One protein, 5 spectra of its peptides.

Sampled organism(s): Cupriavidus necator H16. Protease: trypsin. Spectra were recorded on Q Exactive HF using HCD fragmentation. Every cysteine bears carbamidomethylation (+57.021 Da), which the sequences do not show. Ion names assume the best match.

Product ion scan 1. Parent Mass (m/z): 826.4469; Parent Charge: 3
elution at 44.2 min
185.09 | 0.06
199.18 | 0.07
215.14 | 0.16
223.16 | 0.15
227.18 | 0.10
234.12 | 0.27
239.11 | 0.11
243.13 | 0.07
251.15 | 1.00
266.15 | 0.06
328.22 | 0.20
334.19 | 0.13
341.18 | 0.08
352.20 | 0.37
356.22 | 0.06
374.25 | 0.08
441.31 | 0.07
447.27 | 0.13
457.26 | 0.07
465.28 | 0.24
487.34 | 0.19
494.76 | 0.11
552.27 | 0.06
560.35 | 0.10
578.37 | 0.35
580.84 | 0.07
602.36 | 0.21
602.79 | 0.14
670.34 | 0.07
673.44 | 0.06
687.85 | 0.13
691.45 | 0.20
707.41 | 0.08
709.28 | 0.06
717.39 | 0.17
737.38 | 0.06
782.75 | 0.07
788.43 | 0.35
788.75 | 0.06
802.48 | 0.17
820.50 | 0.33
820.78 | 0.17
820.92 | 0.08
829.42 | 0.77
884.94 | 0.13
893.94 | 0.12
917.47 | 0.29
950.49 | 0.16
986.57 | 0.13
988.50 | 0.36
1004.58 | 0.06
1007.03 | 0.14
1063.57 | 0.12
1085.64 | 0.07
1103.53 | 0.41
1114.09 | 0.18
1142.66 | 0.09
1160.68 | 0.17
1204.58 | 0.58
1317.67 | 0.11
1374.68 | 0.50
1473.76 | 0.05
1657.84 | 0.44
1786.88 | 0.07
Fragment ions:
374.25: y3 +ARK
487.34: y4 +I
602.36: y5 +D
717.39: y6 +D
788.43: y7 +A
917.47: y8 +E
988.50: y9 +A
494.76: y9^2
1103.53: y10 +D
552.27: y10^2
1204.58: y11 +T
602.79: y11^2
1317.67: y12 +L
1374.68: y13 +G
687.85: y13^2
1473.76: y14 +V
737.38: y14^2
1657.84: y16 +PS
829.42: y16^2
1786.88: y17 +E
893.94: y17^2
950.49: y18^2 +I
1007.03: y19^2 +I
1063.57: y20^2 +L
1114.09: y21^2 +T
788.75: y22^3 +H
251.15: b2 +IH
352.20: b3 +T
465.28: b4 +L
578.37: b5 +I
691.45: b6 +I
1004.58: b9 +EPS
1160.68: b11 +VG
580.84: b11^2
884.94: y17-H2O^2
334.19: b3-H2O
447.27: b4-H2O
560.35: b5-H2O
673.44: b6-H2O
802.48: b7-H2O
986.57: b9-H2O
1085.64: b10-H2O
1142.66: b11-H2O
223.16: a2
185.09: internal-PS
199.18: internal-LI-CO
215.14: internal-TL
227.18: internal-LI
239.11: internal-HT
243.13: internal-IE
328.22: internal-TLI
341.18: internal-PSVG
356.22: internal-IIE
441.31: internal-TLII
Best match: IHTLIIEPSVGLTDAEADDIARK (0.99)

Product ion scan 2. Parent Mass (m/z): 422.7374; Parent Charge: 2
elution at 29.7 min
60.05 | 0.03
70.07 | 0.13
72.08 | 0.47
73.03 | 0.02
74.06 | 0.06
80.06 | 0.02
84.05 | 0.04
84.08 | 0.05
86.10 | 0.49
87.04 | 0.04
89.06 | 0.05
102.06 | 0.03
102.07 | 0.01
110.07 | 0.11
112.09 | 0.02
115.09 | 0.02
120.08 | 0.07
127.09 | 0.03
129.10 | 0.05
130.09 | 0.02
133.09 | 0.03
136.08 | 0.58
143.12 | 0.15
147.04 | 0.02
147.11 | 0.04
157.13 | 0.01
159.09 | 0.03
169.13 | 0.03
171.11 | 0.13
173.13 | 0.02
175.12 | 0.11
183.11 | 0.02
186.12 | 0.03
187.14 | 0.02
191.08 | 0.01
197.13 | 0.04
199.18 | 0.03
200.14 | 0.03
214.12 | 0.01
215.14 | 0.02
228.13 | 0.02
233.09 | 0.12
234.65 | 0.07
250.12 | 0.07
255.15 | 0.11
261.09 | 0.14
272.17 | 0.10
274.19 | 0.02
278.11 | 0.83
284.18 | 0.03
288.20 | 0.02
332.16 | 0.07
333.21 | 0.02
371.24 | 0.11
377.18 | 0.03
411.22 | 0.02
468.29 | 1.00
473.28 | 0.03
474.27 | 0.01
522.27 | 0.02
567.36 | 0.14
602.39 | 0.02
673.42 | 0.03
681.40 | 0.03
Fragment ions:
175.12: y1 +R
272.17: y2 +P
371.24: y3 +V
468.29: y4 +P
234.65: y4^2
567.36: y5 +V
284.18: y5^2
681.40: y6 +N
278.11: b2 +YN
377.18: b3 +V
255.15: y2-NH3
261.09: b2-NH3
250.12: a2
169.13: internal-VP-CO
186.12: internal-NV-CO
197.13: internal-VP
214.12: internal-NV
70.07: imm. P
72.08: imm. V
112.09: imm. R-NH3
136.08: imm. Y
Best match: YNVPVPR (0.99)

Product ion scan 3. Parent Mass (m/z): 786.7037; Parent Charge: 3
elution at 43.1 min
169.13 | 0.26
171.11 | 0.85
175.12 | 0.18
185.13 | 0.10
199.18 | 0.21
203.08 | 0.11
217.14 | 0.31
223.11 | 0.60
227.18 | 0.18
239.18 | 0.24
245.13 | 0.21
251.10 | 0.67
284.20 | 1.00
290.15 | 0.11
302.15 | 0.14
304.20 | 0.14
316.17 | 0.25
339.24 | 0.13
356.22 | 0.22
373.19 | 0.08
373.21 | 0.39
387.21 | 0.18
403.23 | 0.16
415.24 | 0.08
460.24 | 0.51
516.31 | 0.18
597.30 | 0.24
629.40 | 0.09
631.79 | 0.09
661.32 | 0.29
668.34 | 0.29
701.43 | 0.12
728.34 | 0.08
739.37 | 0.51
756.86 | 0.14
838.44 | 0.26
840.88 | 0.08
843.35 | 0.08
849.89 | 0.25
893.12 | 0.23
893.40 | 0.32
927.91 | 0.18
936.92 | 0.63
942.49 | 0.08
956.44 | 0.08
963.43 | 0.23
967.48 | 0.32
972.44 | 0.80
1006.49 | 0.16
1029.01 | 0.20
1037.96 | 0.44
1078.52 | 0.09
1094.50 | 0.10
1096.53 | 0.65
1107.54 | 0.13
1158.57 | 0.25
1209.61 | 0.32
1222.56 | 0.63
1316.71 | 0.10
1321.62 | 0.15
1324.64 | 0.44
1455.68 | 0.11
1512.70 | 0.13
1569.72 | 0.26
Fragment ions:
373.21: y3 +PEK
460.24: y4 +S
597.30: y5 +H
668.34: y6 +A
739.37: y7 +A
838.44: y8 +V
967.48: y9 +E
1096.53: y10 +E
1209.61: y11 +I
1324.64: y12 +D
1455.68: y13 +M
728.34: y13^2
1512.70: y14 +G
756.86: y14^2
1569.72: y15 +G
849.89: y16^2 +E
893.40: y17^2 +S
936.92: y18^2 +S
972.44: y19^2 +A
1037.96: y20^2 +M
1094.50: y21^2 +L
171.11: b2 +VA
284.20: b3 +L
415.24: b4 +M
290.15: y5-H2O^2
1078.52: y10-H2O
840.88: y16-H2O^2
927.91: y18-H2O^2
963.43: y19-H2O^2
185.13: internal-AL
203.08: internal-MA
217.14: internal-LM-CO
245.13: internal-LM
316.17: internal-ALM
387.21: internal-ALMA
Best match: VALMASSEGGMDIEEVAAHSPEK (0.99)

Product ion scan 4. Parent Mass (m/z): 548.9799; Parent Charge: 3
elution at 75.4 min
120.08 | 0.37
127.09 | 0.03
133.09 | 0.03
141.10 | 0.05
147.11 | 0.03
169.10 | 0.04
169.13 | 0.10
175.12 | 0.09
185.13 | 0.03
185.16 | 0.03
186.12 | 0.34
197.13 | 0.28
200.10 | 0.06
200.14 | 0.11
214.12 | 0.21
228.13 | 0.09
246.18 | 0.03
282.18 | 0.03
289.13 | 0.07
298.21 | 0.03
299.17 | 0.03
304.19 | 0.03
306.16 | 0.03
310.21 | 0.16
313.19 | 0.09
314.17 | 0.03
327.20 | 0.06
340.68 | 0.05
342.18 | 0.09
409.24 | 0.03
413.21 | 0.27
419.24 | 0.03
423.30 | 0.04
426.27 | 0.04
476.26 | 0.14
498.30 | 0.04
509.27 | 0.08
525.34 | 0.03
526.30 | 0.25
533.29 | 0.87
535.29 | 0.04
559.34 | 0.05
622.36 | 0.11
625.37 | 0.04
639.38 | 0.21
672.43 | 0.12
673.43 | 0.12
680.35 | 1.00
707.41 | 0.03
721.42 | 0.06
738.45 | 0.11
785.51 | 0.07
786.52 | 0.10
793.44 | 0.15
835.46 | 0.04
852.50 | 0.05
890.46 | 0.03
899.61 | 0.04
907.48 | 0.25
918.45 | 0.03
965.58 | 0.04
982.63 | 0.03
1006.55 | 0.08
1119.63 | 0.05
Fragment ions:
175.12: y1 +R
306.16: y2 +M
419.24: y3 +I
476.26: y4 +G
533.29: y5 +G
680.35: y6 +F
340.68: y6^2
793.44: y7 +I
907.48: y8 +N
1006.55: y9 +V
1119.63: y10 +L
214.12: b2 +NV
342.18: b3 +Q
413.21: b4 +A
526.30: b5 +I
639.38: b6 +L
738.45: b7 +V
852.50: b8 +N
965.58: b9 +I
289.13: y2-NH3
890.46: y8-NH3
509.27: b5-NH3
622.36: b6-NH3
721.42: b7-NH3
835.46: b8-NH3
186.12: a2
498.30: a5
185.13: internal-AI
200.10: internal-QA
200.14: internal-VQ-CO
228.13: internal-VQ
298.21: internal-AIL
299.17: internal-VQA
313.19: internal-QAI
327.20: internal-LVN
426.27: internal-QAIL
120.08: imm. F
Best match: NVQAILVNIFGGIMR (0.99)

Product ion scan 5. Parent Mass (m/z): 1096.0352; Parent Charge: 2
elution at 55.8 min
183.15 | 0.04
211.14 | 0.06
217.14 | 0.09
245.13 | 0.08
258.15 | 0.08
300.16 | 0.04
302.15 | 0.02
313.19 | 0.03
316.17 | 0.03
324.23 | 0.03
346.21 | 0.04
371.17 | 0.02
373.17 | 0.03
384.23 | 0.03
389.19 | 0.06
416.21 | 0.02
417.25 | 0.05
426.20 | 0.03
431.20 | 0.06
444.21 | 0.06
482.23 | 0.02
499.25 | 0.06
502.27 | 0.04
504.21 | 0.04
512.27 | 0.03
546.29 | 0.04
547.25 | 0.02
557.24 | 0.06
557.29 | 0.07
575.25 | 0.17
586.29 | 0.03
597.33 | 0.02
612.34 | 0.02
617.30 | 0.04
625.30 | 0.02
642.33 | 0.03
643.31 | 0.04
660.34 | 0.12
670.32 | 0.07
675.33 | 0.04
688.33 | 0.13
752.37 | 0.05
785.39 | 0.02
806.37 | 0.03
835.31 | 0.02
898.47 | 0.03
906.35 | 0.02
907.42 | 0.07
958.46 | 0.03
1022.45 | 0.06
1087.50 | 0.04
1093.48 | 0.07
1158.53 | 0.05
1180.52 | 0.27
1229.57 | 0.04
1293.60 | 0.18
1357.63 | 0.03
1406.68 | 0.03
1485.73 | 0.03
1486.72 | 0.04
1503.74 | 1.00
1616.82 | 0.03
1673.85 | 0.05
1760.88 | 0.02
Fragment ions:
346.21: y3 +AQK
417.25: y4 +A
546.29: y5 +E
675.33: y6 +E
806.37: y7 +M
907.42: y8 +T
1022.45: y9 +D
1093.48: y10 +A
1180.52: y11 +S
1293.60: y12 +I
1406.68: y13 +I
1503.74: y14 +P
752.37: y14^2
1616.82: y15 +L
1673.85: y16 +G
1760.88: y17 +S
245.13: b2 +ML
316.17: b3 +A
431.20: b4 +D
575.25: b6 +SG
688.33: b7 +L
785.39: b8 +P
898.47: b9 +I
258.15: y2-NH3
1485.73: y14-H2O
1486.72: y14-NH3
557.24: b6-H2O
670.32: b7-H2O
217.14: a2
547.25: a6
660.34: a7
183.15: internal-LP-CO
211.14: internal-LP
300.16: internal-LAD
324.23: internal-LPI
373.17: internal-DSGL
597.33: internal-PIISAD
Best match: MLADSGLPIISADTMEEAAQK (0.99)

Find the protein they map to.
Succinate--CoA ligase [ADP-forming] subunit beta (sucC, Q0KE75).

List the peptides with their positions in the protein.
YNVPVPR (15-21), VALMASSEGGMDIEEVAAHSPEK (121-143), IHTLIIEPSVGLTDAEADDIARK (144-166), NVQAILVNIFGGIMR (310-324), MLADSGLPIISADTMEEAAQK (360-380).

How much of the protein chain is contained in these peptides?
Sequence coverage is 23% (89 of 388 residues).